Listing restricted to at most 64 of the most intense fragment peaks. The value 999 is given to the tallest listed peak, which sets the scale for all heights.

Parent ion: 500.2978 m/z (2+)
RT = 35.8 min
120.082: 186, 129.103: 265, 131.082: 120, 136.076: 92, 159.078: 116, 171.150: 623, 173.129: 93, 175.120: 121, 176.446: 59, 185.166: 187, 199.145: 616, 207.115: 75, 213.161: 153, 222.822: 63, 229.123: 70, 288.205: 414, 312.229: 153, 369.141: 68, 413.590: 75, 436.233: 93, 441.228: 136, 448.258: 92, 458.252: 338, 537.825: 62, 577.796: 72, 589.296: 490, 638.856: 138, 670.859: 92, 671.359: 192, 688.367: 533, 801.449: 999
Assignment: VVLVMPWR
Confidence: 99%
Monoisotopic mass: 998.5735 Da
Mass error: +7.5 ppm
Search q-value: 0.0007
Protein: Iron-regulated protein (C3Y92_07675, A0A4P6HIW5)
Precursor neutral mass: 998.581 Da
Order not shown by the fragments: P6-W7
Peak assignments:
175.120: y1
458.252: y3
589.296: y4
688.367: y5
801.449: y6
199.145: b2
312.229: b3
441.228: y3-17
171.150: a2
185.166: internal VL-28
213.161: internal VL

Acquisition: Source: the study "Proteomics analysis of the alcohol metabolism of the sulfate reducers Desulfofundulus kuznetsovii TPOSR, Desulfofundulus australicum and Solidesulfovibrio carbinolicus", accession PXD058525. Sample conditions: material: cells; genotype: wild type; treatment: electron donor: methanol; dose: 20 mM; medium: sulfate basal medium with cobalt and vitamin B12; time: mid-exponential phase. The proteins were cleaved with trypsin. Fragment spectra were generated by HCD and measured on Orbitrap Exploris 480.